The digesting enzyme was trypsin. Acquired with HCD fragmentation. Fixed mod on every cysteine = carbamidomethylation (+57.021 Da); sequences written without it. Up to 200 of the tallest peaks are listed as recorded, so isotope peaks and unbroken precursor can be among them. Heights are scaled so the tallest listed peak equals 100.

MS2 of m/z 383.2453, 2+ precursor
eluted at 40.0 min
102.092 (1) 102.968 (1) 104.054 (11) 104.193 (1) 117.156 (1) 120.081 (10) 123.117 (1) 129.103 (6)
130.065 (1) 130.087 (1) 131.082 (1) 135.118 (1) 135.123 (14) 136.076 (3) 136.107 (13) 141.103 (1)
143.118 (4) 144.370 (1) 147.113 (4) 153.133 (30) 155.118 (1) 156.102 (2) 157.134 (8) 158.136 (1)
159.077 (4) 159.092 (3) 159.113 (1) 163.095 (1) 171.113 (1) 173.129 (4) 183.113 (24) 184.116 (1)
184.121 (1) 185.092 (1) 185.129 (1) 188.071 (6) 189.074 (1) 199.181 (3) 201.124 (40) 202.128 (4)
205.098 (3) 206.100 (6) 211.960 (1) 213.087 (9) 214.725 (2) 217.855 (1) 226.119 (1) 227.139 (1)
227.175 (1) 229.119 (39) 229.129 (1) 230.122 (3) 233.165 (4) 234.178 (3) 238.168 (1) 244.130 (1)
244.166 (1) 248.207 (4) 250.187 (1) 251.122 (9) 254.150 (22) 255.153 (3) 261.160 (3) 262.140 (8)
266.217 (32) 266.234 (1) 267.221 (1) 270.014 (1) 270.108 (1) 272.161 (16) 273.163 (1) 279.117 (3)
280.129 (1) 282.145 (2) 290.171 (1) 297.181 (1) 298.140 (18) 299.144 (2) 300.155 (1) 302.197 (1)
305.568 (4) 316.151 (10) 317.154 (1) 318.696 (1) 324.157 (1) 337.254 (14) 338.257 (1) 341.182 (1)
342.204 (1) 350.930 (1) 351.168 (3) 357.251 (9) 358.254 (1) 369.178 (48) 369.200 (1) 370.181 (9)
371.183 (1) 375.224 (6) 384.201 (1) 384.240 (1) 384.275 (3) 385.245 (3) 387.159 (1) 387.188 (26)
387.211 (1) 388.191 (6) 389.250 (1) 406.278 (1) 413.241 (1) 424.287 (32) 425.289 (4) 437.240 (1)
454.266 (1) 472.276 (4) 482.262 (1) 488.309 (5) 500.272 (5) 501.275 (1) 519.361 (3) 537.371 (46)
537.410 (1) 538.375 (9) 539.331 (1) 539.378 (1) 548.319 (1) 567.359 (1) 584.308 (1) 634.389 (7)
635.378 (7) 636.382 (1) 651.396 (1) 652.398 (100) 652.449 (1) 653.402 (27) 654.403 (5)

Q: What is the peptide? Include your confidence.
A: IDLSAIK[+6.0201]
Reliability: 0.99
Next best: -

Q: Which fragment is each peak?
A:
mz,ion
153.133,y1
266.217,y2
337.254,y3
424.287,y4
537.371,y5
652.398,y6
229.119,b2
342.204,b3
500.272,b5
135.123,y1-H2O
136.107,y1-NH3
248.207,y2-H2O
406.278,y4-H2O
519.361,y5-H2O
634.389,y6-H2O
635.378,y6-NH3
482.262,b5-H2O
201.124,a2
472.276,a5
131.082,internal SA-CO
157.134,internal AI-CO
159.077,internal SA
185.129,internal AI
254.150,internal LSA-H2O
272.161,internal LSA
298.140,internal DLS-H2O
316.151,internal DLS
385.245,internal LSAI
387.188,internal DLSA
158.136,internal AI-CO M+1
202.128,a2 M+1
230.122,b2 M+1
255.153,internal LSA-H2O M+1
267.221,y2 M+1
273.163,internal LSA M+1
299.144,internal DLS-H2O M+1
317.154,internal DLS M+1
338.257,y3 M+1
388.191,internal DLSA M+1
425.289,y4 M+1
501.275,b5 M+1
538.375,y5 M+1
539.378,y5 M+2
636.382,y6-NH3 M+1
653.402,y6 M+1
654.403,y6 M+2